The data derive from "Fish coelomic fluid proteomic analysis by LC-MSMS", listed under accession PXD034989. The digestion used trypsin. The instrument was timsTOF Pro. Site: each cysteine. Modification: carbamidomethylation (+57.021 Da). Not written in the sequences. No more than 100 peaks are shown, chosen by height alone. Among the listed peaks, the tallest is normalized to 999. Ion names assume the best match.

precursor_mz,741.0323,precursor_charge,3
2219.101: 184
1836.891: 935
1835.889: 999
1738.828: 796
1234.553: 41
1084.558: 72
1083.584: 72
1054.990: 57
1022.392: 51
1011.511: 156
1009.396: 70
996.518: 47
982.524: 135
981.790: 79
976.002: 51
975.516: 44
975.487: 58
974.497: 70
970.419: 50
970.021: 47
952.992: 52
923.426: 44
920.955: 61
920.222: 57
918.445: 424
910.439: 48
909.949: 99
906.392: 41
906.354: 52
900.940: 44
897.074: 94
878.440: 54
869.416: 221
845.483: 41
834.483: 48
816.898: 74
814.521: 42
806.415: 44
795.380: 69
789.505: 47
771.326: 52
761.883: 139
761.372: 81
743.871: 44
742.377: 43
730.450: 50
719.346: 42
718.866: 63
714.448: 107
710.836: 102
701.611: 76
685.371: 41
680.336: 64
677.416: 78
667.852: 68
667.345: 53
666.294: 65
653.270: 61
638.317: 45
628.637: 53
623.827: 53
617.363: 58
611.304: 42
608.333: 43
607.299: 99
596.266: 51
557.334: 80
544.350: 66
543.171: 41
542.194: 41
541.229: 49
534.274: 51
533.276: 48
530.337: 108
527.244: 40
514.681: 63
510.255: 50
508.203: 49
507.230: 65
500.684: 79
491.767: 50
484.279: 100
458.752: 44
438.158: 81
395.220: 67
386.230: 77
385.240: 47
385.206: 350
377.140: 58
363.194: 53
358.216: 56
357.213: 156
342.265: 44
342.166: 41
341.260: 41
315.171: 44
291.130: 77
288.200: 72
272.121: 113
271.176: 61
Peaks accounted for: 271.176 y2-NH3 | 272.121 b3 | 288.200 y2 | 357.213 y6-NH3(2+) | 385.206 b4 | 484.279 b5 | 491.767 y8(2+) | 617.363 y5 | 623.827 y10(2+) | 667.345 y11(2+) | 667.852 y11(2+) M+1 | 730.450 y6 | 761.372 y13(2+) | 816.898 y14-H2O(2+) | 845.483 y7 | 869.416 y15(2+) | 900.940 b17-H2O(2+) | 909.949 b17(2+) | 910.439 y16-NH3(2+) | 975.487 y17(2+) | 982.524 y8 | 1083.584 y9
Candidate: AEAIVSESTSYTHDITIDLR, high
Chemical formula: C95H153N25O36
Precursor mass error: -7.2 ppm
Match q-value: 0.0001
Source protein: Apolipoprotein Bb, tandem duplicate 1 (APOB, A0A674EHA9)
Location: 1676-1695
Observed mass: 2220.075 Da